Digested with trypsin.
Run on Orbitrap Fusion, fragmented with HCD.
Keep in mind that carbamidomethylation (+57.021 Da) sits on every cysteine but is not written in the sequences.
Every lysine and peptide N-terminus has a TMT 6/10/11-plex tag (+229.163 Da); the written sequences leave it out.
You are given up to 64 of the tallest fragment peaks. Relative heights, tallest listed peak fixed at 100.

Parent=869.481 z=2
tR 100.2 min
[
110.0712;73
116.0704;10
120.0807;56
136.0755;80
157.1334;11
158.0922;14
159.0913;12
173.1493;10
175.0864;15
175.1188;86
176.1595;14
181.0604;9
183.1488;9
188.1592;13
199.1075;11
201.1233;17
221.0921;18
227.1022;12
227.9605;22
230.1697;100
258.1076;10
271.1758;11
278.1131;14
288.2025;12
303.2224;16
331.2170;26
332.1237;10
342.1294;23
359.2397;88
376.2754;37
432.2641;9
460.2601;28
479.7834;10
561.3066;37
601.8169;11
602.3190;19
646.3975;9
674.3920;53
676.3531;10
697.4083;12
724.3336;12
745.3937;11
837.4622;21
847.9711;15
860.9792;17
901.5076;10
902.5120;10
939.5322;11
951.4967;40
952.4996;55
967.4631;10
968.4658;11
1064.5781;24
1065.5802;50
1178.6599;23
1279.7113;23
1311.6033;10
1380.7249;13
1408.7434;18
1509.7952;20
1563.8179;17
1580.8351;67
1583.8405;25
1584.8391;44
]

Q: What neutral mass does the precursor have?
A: 1736.947 Da, obtained as 2 × (m/z − 1.00728).

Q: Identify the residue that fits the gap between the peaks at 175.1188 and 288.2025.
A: Difference 113.0837, in line with leucine or isoleucine (L/I) (residue mass 113.0841).

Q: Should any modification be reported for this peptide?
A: No.

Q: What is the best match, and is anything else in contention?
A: {"TETLYNILSDAIR": "98%"}

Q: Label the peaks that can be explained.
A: 136.08 = imm(Y); 158.09 = y1-NH3; 175.12 = y1; 230.17 = intact tag; 271.18 = y2-NH3; 288.20 = y2; 303.22 = a1; 331.22 = b1; 359.24 = y3; 432.26 = a2; 460.26 = b2; 561.31 = b3; 646.40 = a4; 674.39 = b4; 837.46 = b5; 901.51 = y8; 902.51 = y8 iso1; 951.50 = b6; 1064.58 = b7

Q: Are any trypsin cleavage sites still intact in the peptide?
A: Missed cleavages: none.

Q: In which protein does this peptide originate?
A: Protein aubergine (aub, O76922), residues 279 to 291.